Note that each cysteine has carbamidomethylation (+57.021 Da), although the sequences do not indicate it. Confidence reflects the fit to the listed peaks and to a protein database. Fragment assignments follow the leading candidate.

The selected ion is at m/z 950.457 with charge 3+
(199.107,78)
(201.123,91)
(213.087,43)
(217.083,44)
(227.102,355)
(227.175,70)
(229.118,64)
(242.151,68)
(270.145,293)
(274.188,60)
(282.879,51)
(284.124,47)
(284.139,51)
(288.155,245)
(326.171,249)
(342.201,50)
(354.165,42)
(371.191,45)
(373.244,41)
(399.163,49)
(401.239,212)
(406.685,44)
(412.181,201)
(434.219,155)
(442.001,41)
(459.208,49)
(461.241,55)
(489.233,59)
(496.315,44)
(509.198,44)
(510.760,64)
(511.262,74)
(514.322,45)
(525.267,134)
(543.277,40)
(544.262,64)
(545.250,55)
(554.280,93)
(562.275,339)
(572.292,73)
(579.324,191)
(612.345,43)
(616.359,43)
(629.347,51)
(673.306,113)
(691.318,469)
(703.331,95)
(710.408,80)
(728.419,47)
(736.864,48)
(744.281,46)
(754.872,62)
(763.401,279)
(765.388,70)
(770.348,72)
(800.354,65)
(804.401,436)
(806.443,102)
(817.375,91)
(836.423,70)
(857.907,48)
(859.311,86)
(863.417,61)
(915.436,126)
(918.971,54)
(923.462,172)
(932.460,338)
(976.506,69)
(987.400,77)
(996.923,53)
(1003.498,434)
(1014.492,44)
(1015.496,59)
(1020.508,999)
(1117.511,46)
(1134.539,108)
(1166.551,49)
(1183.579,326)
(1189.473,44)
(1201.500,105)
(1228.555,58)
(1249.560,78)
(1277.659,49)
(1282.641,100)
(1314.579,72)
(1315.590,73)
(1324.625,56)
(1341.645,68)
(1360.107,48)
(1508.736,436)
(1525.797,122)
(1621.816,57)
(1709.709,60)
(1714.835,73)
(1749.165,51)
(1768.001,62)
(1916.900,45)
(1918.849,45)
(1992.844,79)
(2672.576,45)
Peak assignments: 579.324 -> y4+ | 765.388 -> y6+ +AD | 836.423 -> y7+ +A | 923.462 -> y8+ +S | 1020.508 -> y9+ +P | 510.760 -> y9++ | 1183.579 -> y10+ +Y | 1282.641 -> y11+ +V | 1508.736 -> y13+ +PE | 754.872 -> y13++ | 1621.816 -> y14+ +L | 201.123 -> b2+ +TV | 459.208 -> b4+ +EE | 572.292 -> b5+ +L | 703.331 -> b6+ +M | 817.375 -> b7+ +N | 1228.555 -> b11+ | 1341.645 -> b12+ +L | 1166.551 -> y10-NH3+ | 554.280 -> b5-H2O+ | 800.354 -> b7-NH3+ | 284.124 -> internal PDA | 326.171 -> internal PEV | 371.191 -> internal AADL | 412.181 -> internal PDAQ | 489.233 -> internal PEVY | 525.267 -> internal PDAQL | 511.262 -> y9++ iso1
Putative peptide: TVEELMNPDAQLPEVYPSAADLYQR
Estimated probability: 99%
Theoretical neutral mass: 2848.3589 Da
Matched intensity: 36%
Stretches of unproven order: T1-V2, P8-Q11, P13-E14, A20-D21, L22-R25
Looks chimeric with: SSILLDVKPWDDETDMAQLEQCVR [z=3] - 274.188 -> y2+ | 288.155 -> b3+ | 401.239 -> b4+ | 434.219 -> y3+ | 514.322 -> b5+ | 562.275 -> y4+ | 629.347 -> b6+ | 691.318 -> y5+ | 728.419 -> b7+ | 804.401 -> y6+ | 932.460 -> y7+ | 1003.498 -> y8+ | 1134.539 -> y9+ | 1249.560 -> y10+ | 1709.709 -> y14+ | 1916.900 -> b17+ | 1992.844 -> y16+

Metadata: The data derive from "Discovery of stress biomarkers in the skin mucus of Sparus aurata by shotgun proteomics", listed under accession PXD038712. Organism of origin: Sparus aurata. Recorded for this sample: material: skin mucus; treatment: hypoxia. The proteins had been digested by trypsin. What were the spectra measured on? Q Exactive.